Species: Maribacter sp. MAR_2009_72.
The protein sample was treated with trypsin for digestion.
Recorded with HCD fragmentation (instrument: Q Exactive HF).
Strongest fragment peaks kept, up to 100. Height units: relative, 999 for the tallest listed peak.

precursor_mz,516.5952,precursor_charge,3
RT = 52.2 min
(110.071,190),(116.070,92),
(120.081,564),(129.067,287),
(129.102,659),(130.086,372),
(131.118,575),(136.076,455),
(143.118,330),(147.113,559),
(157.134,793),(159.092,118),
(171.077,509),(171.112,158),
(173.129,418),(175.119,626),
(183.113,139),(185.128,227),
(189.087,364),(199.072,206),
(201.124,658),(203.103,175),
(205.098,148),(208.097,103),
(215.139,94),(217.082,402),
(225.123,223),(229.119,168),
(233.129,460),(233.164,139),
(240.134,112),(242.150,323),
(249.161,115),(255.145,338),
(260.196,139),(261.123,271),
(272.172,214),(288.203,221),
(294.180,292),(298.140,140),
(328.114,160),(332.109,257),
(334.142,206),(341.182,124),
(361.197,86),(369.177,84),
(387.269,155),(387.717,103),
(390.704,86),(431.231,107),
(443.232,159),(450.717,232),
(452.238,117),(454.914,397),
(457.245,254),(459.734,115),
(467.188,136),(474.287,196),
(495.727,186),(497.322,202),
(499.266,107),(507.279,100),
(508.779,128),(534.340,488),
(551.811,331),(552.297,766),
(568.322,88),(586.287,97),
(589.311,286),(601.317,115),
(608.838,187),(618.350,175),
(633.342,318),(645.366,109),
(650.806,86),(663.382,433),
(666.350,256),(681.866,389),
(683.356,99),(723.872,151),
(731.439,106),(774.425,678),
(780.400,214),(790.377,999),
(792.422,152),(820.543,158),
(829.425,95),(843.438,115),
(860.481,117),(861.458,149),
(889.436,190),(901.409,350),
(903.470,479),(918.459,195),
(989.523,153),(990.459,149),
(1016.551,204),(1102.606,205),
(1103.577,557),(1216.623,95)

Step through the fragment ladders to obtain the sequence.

A precursor at m/z 516.5952 with charge 3+ means a neutral mass of 1546.764 Da.

Starting from water plus a proton (19.018), the y series reads from the C-terminus:
y1 175.119: +156.101 = R
y2 361.197: +186.078 = W
y3 474.287: +113.090 = L/I
y4 589.311: +115.024 = D
y6 774.425: +185.114 = possibly G + K
y7 903.470: +129.045 = E
y8 1016.551: +113.081 = L/I
y9 1103.577: +87.026 = S
Delta (MH+ - last y): 444.19 = a stretch that the mass alone does not identify

Start at 1.007 (a proton) and follow the b series from the N-terminus:
b2 217.082: +216.075 = possibly C + L/I, or D + T, or E + S
b3 332.109: +115.027 = D

Between the cleavages of b 332.109 and y 1103.577, by the precursor mass: 113.09 = L/I

What the steps support is [gap 216.075]DLSLE[gap 185.114]DLWR; they leave the rest open. L is written for L/I.

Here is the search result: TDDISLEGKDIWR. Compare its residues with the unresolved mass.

216.075 Da is TD, whose residues add up to 216.075.
185.114 Da is GK, whose residues add up to 185.116.
Total: 1546.763 Da calculated, 1546.764 Da from the precursor.

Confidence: 99%
Assignments: 159.09 immonium W; 175.12 y1; 189.09 a2; 199.07 b2-H2O; 217.08 b2; 332.11 b3; 361.20 y2; 387.72 y6^2; 443.23 y7-H2O^2; 452.24 y7^2; 474.29 y3; 508.78 y8^2; 552.30 y9^2; 589.31 y4; 608.84 y10^2; 666.35 y11^2; 723.87 y12^2; 774.43 y6; 903.47 y7; 1016.55 y8; 1103.58 y9
Probable co-eluting peptide: AIPYLEESRDIIK (3+), giving 147.11 y1; 185.13 b2; 260.20 y2; 731.44 y6; 860.48 y7; 989.52 y8; 1102.61 y9